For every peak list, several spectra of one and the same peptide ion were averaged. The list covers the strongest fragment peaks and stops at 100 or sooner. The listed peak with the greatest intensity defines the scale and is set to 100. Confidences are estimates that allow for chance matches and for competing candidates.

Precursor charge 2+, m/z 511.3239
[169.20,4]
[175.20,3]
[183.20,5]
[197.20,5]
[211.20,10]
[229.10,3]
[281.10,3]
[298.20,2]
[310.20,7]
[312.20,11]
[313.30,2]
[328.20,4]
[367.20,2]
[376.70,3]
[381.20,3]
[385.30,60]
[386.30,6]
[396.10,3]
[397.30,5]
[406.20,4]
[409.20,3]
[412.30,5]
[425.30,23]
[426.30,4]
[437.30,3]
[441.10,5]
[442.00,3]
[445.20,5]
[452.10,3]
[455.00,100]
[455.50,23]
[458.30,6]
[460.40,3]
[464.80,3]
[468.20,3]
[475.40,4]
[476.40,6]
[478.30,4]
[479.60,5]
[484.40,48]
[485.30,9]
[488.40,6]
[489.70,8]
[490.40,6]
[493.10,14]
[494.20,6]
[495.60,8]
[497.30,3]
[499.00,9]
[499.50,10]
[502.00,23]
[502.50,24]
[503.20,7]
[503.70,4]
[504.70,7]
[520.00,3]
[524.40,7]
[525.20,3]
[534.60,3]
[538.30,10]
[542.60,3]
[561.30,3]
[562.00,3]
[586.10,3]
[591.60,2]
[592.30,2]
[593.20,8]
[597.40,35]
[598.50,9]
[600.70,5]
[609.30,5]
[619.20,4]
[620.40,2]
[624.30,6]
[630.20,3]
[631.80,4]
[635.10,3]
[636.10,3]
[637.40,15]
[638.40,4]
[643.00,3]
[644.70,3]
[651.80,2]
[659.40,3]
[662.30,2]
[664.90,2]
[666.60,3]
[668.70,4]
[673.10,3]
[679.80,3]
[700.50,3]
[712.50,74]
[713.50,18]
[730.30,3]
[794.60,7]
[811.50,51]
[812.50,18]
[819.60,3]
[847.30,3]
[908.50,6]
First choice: LPVDLVPIR, 99%
Mods: none; Intensity explained: 59%; Backbone bonds with an ion: 7 of 8; Organism: Schizosaccharomyces pombe
Annotation: 175.20 y1, 385.30 y3, 484.40 y4, 597.40 y5, 712.50 y6, 811.50 y7, 908.50 y8, 455.00 y8++, 211.20 b2, 310.20 b3, 425.30 b4, 538.30 b5, 637.40 b6, 183.20 a2, 502.50 precursor-H2O++, 386.30 y3 isotope, 426.30 b4 isotope, 485.30 y4 isotope, 598.50 y5 isotope, 638.40 b6 isotope, 713.50 y6 isotope, 812.50 y7 isotope

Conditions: organism=Schizosaccharomyces pombe. Which fragmentation method? CID. Expect fragment mass errors of up to 0.5 m/z.